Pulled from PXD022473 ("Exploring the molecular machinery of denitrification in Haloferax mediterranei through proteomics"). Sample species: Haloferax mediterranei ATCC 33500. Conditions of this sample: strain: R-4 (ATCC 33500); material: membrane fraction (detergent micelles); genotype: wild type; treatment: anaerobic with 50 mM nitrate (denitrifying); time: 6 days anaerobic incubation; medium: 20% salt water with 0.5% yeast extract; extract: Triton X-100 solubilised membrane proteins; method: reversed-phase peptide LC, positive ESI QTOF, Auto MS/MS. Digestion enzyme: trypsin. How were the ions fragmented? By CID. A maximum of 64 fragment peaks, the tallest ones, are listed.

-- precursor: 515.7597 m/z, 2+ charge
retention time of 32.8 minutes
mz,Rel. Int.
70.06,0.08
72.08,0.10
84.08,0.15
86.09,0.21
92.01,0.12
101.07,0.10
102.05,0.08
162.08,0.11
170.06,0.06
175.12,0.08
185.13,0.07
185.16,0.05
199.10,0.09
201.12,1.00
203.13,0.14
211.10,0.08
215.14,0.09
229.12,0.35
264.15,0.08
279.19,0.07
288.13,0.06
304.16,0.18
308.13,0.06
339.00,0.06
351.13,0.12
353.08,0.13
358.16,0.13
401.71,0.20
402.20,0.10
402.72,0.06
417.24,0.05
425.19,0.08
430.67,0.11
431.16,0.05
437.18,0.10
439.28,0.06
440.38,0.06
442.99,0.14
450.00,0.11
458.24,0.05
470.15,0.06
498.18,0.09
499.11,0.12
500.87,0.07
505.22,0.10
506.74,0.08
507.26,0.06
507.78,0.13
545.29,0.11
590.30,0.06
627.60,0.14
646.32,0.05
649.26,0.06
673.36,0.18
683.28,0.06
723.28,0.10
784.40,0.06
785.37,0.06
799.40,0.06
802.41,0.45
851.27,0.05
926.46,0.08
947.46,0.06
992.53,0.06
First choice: DIEQQIER, 0.90
Modifications: none; Calculated monoisotopic mass: 1029.5091 Da; Precursor error: -4.1 ppm; Source protein: A-type ATP synthase subunit E (atpE, I3R1C8); Protein positions: 50-57; Organism: Haloferax mediterranei; Neutral mass: 1029.505 Da; Peptide ends: one end was not made by the enzyme; Order not fixed by the main ion series: D1-I2
Marked peaks: 175.12 = y1+; 304.16 = y2+; 417.24 = y3+; 545.29 = y4+; 673.36 = y5+; 802.41 = y6+; 401.71 = y6++; 229.12 = b2+; 358.16 = b3+; 264.15 = y4-H2O++; 784.40 = y6-H2O+; 785.37 = y6-NH3+; 201.12 = a2+; 507.26 = p-NH3++; 86.09 = Imm-L/I; 101.07 = Imm-Q